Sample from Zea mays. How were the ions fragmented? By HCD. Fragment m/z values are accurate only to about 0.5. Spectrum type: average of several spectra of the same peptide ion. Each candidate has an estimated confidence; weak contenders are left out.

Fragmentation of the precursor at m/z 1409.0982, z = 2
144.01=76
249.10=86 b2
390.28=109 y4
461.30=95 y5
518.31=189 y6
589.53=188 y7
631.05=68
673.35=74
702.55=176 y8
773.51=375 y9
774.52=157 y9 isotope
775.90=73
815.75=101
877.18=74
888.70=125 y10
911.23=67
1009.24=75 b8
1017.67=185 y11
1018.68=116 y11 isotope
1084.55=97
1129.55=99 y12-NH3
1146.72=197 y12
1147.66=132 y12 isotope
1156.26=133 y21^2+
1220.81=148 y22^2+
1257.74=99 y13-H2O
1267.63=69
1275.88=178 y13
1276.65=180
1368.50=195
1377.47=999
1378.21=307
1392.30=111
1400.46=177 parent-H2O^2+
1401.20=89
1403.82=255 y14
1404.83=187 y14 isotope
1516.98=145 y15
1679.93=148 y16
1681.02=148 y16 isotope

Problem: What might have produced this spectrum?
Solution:
1) M[Oxidation]TEEEEDEEYLKEEEDALAGAGGTR	99%

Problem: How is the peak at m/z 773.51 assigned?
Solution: The annotation at m/z 773.51 is y9, which stands for the last 9 residues (ALAGAGGTR), charge 1+.